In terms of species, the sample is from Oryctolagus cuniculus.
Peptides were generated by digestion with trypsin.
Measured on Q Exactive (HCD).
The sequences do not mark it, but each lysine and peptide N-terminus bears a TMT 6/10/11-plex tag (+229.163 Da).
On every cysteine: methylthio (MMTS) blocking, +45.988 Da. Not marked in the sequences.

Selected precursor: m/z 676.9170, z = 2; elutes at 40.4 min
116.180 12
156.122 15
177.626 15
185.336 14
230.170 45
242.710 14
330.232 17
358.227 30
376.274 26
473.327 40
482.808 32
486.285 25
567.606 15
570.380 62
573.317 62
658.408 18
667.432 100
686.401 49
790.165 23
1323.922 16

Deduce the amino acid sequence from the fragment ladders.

The precursor ion (m/z 676.9170, charge 2+) has a neutral mass of 1351.819 Da.

y series, read from the C-terminus, beginning at water plus a proton (19.018):
y1 376.274: +357.256 = K(+229.16)
y2 473.327: +97.053 = P
y3 570.380: +97.053 = P
y4 667.432: +97.052 = P
Taking the last y ion from MH+ leaves 685.39 = a stretch that the mass alone does not identify

b series | from N-terminus | start H+ (1.007):
b1 358.227: +357.220 = Q with the terminal +229.16
b2 486.285: +128.058 = Q
b3 573.317: +87.032 = S
b4 686.401: +113.084 = L/I

QQSLPPPK is the matched peptide, and its calculated mass is 1351.823 Da. Caveat: nothing in these steps tells L from I.

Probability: 0.99
Explained peaks: 667.432 y(4); 570.380 y(3); 573.317 b(3); 686.401 b(4); 230.170 whole tag; 473.327 y(2); 358.227 b(1); 376.274 y(1); 486.285 b(2); 658.408 a(4); 330.232 a(1)